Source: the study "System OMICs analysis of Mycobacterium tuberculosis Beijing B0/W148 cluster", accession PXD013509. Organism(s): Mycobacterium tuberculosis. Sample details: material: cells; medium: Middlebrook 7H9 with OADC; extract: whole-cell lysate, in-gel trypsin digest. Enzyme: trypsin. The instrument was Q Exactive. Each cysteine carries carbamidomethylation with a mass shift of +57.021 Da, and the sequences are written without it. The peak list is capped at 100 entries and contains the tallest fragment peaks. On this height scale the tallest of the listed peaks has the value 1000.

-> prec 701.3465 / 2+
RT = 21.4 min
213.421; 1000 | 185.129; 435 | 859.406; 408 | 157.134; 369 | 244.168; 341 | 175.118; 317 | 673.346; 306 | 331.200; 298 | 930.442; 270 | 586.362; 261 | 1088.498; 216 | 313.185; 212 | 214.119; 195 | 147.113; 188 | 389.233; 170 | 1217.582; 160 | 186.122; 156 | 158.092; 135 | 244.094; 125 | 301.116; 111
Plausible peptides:
* IAEGTAGEGGEVSPK (prob. 0.99)
Modified residues: none
Chemical formula: C58H96N16O24
Calculated monoisotopic mass: 1400.6783 Da
Matched intensity: 57%
Bond coverage: 7 of 14
Source protein: 2-isopropylmalate synthase (leuA, P9WQB3)
Location: 464-478
Assignments:
y1+: 147.113
a2+: 157.134
b2+: 185.129
int GEG: 244.094
y2+: 244.168
int GEGG: 301.116
y3-H2O+: 313.185
y3+: 331.200
y7+: 673.346
y9+: 859.406
y10+: 930.442
y13+: 1217.582